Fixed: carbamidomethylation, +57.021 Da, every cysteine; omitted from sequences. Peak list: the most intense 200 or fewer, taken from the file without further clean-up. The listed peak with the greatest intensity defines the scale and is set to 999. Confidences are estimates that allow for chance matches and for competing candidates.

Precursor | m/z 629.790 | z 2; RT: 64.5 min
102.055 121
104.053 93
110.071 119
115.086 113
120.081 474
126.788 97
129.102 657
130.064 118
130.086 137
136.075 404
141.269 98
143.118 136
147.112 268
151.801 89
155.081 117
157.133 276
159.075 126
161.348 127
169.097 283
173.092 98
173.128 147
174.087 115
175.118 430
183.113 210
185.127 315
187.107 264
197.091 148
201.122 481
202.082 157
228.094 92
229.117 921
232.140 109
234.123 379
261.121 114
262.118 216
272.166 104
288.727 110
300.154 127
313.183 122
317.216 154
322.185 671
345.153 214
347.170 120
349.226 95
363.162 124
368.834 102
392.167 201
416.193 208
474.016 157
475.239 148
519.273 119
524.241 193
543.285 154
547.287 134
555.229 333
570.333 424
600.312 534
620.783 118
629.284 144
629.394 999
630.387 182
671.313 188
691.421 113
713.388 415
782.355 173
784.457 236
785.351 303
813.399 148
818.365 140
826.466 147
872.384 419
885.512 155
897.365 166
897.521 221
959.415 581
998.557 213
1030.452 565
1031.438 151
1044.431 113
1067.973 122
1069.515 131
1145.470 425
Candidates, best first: {"LDASSNFSDFR": "99%"}
Molecular formula: C54H79N15O20; Monoisotopic mass: 1257.5626 Da; Matched intensity: 31%; From protein: Uncharacterized protein (AXG93_1200s1160, A0A176WK65); Location: 306-316; Organism: Marchantia polymorpha; Observed mass: 1257.565 Da
Matched peaks: Imm-F at 120.08, y1 at 175.12, a2 at 201.12, b2 at 229.12, b3 at 300.15, y2 at 322.19, y4 at 524.24, p-H2O++ at 620.78, y5 at 671.31, y6 at 785.35, y7 at 872.38, y8 at 959.42, y9 at 1030.45, y10 at 1145.47

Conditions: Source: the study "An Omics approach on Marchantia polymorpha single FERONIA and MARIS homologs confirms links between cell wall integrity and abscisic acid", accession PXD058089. Source organism: Marchantia polymorpha. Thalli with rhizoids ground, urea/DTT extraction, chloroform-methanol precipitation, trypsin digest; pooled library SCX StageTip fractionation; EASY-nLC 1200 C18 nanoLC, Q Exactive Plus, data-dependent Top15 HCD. The digestion used trypsin. Spectra from Q Exactive Plus, fragmentation method HCD.